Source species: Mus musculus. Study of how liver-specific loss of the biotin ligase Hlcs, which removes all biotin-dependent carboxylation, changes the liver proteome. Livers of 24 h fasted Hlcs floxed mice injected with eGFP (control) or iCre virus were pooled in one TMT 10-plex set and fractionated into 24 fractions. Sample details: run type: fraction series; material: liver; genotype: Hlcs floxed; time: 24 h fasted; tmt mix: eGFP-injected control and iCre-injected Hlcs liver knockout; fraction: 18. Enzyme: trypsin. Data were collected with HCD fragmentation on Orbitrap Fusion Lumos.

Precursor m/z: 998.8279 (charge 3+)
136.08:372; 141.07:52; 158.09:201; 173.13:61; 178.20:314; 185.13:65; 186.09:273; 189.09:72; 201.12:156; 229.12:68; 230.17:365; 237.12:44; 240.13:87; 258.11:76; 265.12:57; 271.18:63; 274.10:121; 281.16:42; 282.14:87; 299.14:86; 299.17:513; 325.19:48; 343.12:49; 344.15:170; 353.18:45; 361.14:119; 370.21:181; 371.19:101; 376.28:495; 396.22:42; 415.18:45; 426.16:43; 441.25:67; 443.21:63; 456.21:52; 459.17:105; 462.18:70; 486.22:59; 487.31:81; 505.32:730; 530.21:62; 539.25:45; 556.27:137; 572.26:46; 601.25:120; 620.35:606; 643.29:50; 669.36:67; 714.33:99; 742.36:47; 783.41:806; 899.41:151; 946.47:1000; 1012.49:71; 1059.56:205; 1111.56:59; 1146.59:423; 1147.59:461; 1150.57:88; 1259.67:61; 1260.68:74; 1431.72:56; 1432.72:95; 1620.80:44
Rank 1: NALAADIDDIVYTSTGDISIYYDEK(tmt)
Probability: 99%
PTMs: a TMT 6/10/11-plex tag on K25
Molecular formula: C130[13C]4H205N28[15N]O48
Calculated mass: 2993.4596 Da
Share of listed intensity explained: 86%
Cleavages seen: 18 of 24
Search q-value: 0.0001
Taxon: Mus musculus
Neutral mass: 2993.462 Da
Order not shown by the fragments: N1-A2, Y12-T15, G16-D17
Annotation:
- 136.08: imm Y
- 158.09: a2+
- 173.13: IS-CO internal
- 185.13: AL internal
- 186.09: b2+
- 189.09: TS internal
- 201.12: IS internal
- 229.12: DI internal
- 230.17: tag ion
- 237.12: YT-CO internal
- 258.11: AAD internal
- 265.12: YT internal
- 271.18: a3+
- 274.10: TGD internal
- 281.16: b3-H2O+
- 282.14: b3-NH3+
- 299.17: b3+
- 344.15: DID internal
- 353.18: b4-NH3+
- 361.14: STGD internal
- 370.21: b4+
- 371.19: LAAD internal
- 376.28: y1+
- 415.18: ADID internal
- 441.25: b5+
- 443.21: DDIV internal
- 459.17: DIDD internal
- 487.31: y2-H2O+
- 505.32: y2+
- 539.25: b6-NH3+
- 556.27: b6+
- 620.35: y3+
- 669.36: b7+
- 783.41: y4+
- 899.41: b9+
- 946.47: y5+
- 1012.49: b10+
- 1059.56: y6+
- 1111.56: b11+
- 1146.59: y7+
- 1147.59: y7+ iso1
- 1259.67: y8+
- 1260.68: y8+ iso1
- 1431.72: y10+
- 1432.72: y10+ iso1